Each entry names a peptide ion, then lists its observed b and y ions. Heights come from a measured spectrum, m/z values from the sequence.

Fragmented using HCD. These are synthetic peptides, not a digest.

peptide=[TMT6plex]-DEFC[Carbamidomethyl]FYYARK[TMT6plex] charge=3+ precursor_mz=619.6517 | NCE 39
302.211 6 y3 2+
345.197 64 b1
376.276 100 y1
383.742 6 y4 2+
465.274 5 y5 2+
474.240 41 b2
532.377 3 y2
538.808 6 y6 2+
618.823 4 y7 2+
621.308 37 b3
692.358 9 y8 2+
741.340 6 b9 2+
756.879 28 y9 2+
766.477 5 y4
781.339 40 b4
928.407 31 b5
1076.609 3 y6
1091.471 11 b6
1236.640 5 y7
1254.534 4 b7
1325.571 4 b8

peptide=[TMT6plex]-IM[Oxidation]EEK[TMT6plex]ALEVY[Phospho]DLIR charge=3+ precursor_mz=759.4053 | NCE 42
175.119 100 y1
288.203 18 y2
343.254 37 b1
401.287 78 y3
490.290 2 b2
516.314 5 y4
553.320 4 b5 2+
588.839 5 b6 2+
619.332 2 b3
645.381 4 b7 2+
709.902 7 b8 2+
748.375 2 b4
759.344 2 y5
764.921 4 y10 2+
829.442 3 y11 2+
858.412 8 y6
893.963 3 y12 2+
938.464 4 b11 2+
1100.539 5 y8
1171.576 6 y9

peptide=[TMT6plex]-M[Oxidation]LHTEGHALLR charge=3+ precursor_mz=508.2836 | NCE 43
175.119 90 y1
288.203 15 y2
305.195 21 y5 2+
314.178 18 b3 2+
333.706 18 y6 2+
364.702 8 b4 2+
377.206 46 b1
401.287 33 y3
457.734 5 b6 2+
472.324 100 y4
490.290 31 b2
526.263 8 b7 2+
609.383 23 y5
627.349 8 b3
666.405 64 y6
795.447 33 y7
896.495 36 y8

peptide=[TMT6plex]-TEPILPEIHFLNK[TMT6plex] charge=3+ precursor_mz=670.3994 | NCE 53
331.218 44 b1
376.276 17 y1
444.269 1 y5 2+
460.260 100 b2
490.319 16 y2
557.313 55 b3
603.403 10 y3
670.397 51 b4
750.471 5 y4
783.481 18 b5
1009.577 2 b7

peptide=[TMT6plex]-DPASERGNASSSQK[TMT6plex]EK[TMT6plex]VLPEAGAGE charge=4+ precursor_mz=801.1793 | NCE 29
148.060 14 y1
205.082 43 y2
345.197 100 b1
630.273 43 y7
668.345 14 b15 3+
787.431 14 b16 3+
820.453 29 b17 3+
858.148 43 b18 3+
953.173 29 y24 3+

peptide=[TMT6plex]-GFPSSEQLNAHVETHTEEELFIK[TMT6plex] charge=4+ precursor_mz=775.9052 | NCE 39
287.192 6 b1
376.276 100 y1
434.260 42 b2
489.360 77 y2
618.345 27 b4
619.348 10 y8 2+
621.978 5 b15 3+
636.428 87 y3
655.660 6 b16 3+
698.674 11 b17 3+
699.354 24 b11 2+
705.377 24 b5
741.689 11 b18 3+
748.888 8 b12 2+
749.512 30 y4
784.703 11 b19 3+
813.410 19 b13 2+
834.419 33 b6
863.934 11 b14 2+
878.555 11 y5
932.463 5 b15 2+
962.478 30 b7
1007.597 9 y6
1047.508 5 b17 2+
1075.562 7 b8
1136.640 7 y7
1189.605 11 b9
1237.688 4 y8
1260.642 13 b10
1397.701 3 b11

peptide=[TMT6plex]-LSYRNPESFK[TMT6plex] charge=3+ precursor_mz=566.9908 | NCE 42
343.254 39 b1
375.229 50 b4 2+
376.276 71 y1
430.286 50 b2
432.250 18 b5 2+
480.777 5 b6 2+
523.344 43 y2
545.298 19 b7 2+
588.814 9 b8 2+
593.350 29 b3
610.376 100 y3
635.343 5 y8 2+
678.859 12 y9 2+
739.419 31 y4
749.451 7 b4
836.472 58 y5
950.514 15 y6

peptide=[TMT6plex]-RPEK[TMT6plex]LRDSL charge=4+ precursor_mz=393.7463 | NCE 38
132.102 51 y1
193.639 100 b1 2+
219.134 20 y2
306.687 31 b3 2+
323.880 54 b4 3+
361.574 63 b5 3+
386.271 14 b1
396.238 9 y8 3+
413.608 20 b6 3+
451.950 26 b7 3+
480.806 43 y6 2+
480.961 11 b8 3+
490.262 54 y4
541.858 20 b5 2+
545.327 31 y7 2+
593.853 74 y8 2+
603.346 49 y5
612.367 23 b3